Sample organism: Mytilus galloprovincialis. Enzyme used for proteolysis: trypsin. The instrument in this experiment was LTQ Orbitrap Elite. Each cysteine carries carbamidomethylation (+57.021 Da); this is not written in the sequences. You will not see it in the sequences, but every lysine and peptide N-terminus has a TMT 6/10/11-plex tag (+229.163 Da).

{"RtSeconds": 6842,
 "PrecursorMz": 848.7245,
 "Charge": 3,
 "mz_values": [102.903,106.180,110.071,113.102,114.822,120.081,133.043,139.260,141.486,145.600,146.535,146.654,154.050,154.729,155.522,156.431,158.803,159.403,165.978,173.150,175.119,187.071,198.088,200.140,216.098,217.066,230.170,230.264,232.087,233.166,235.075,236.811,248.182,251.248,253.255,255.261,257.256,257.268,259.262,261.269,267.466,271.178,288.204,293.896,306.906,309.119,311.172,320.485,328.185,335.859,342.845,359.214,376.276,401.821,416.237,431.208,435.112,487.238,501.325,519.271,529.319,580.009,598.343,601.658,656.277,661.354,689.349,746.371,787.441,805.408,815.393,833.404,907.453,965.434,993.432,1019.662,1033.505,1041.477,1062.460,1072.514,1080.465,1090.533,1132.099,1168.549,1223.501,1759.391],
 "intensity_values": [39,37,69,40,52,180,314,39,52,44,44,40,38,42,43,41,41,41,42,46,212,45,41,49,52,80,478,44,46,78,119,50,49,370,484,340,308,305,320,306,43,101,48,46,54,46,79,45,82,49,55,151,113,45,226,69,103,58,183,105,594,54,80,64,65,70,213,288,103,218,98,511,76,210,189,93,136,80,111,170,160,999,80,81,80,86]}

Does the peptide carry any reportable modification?
Yes, it bears oxidation on M9.

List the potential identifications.
EGICGSCSM(ox)NIGGENTLACLR, near certain

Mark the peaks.
175.119  y1
288.204  y2
519.271  y4
1033.505  y9
1090.533  y10
359.214  b1
416.237  b2
529.319  b3
689.349  b4
746.371  b5
833.404  b6
993.432  b7
1080.465  b8
271.178  y2-17
431.208  y3-17
1072.514  y10-18
815.393  b6-18
1062.460  b8-18
501.325  a3
661.354  a4
805.408  a6
965.434  a7
133.043  Imm-C(cam)
230.170  tag ion

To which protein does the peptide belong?
Succinate dehydrogenase [ubiquinone] iron-sulfur subunit, mitochondrial (MGAL_10B013957, A0A8B6BH70), residues 93 to 113.

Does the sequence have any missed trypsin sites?
Count: 0.

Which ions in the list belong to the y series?
y1, y2, y4, y9 and y10.

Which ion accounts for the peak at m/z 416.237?
Ion b2 is the peak at m/z 416.237: the first 2 residues (EG), charge 1+.